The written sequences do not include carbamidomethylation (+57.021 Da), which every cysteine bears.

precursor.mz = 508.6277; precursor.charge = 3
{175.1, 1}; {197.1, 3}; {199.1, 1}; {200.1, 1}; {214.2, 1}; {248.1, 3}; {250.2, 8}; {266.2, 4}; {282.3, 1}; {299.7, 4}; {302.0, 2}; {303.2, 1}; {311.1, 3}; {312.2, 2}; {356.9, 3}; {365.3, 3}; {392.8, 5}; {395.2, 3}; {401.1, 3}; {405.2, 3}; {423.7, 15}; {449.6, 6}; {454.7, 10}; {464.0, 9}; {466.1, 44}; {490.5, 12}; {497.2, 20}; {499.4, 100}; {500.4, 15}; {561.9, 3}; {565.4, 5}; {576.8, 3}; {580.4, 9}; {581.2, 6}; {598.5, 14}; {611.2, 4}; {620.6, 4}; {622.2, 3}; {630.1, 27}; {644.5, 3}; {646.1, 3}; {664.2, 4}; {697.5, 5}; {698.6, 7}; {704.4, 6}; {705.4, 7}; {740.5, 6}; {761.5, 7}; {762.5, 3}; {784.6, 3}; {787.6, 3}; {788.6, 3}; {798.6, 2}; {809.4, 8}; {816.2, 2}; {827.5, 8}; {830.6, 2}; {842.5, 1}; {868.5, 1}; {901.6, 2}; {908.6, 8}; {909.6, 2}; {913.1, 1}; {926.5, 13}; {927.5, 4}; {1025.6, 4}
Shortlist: {"GAHVDLFSVVPVKR": "99%"}
Modified residues: none
Molecular formula: C70H114N20O18
Mass error: -0.5 ppm
Share of listed intensity explained: 69%
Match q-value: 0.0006
Protein: succinate dehydrogenase (sdhA, A0A0H3K851)
Residues: 26-39
Taxon: Staphylococcus aureus
Precursor neutral mass: 1522.861 Da
Order not fixed by the main ion series: G1-A2, D5-F7, V12-R14
Peak labels: b3-18 at 248.1; y4(2+) at 250.2; b3 at 266.2; y5(2+) at 299.7; b4 at 365.3; y7(2+) at 392.8; b9-18(2+) at 454.7; b9(2+) at 464.0; y12(3+) or y8(2+) at 466.1; y4 at 499.4; y4+i at 500.4; b11(2+) at 561.9; a6 at 565.4; y10(2+) or y5-18 at 580.4; y5 at 598.5; y11(2+) at 630.1; y6 at 697.5; y12(2+) at 698.6; b7 at 740.5; y7 at 784.6; b8-18 at 809.4; b8 at 827.5; b9-18 at 908.6; b9-18+i at 909.6; b9 at 926.5; b9+i at 927.5; b10 at 1025.6

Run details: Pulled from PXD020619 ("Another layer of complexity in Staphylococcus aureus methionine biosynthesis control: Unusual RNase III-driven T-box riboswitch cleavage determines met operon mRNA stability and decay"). Derived from Staphylococcus aureus subsp. aureus str. Newman. The sample: strain: Newman; material: cells; medium: chemically defined medium without methionine; treatment: methionine addition after methionine deprivation; dose: 10 mM methionine. enzyme=trypsin. Expect fragment mass errors of up to 0.5 m/z.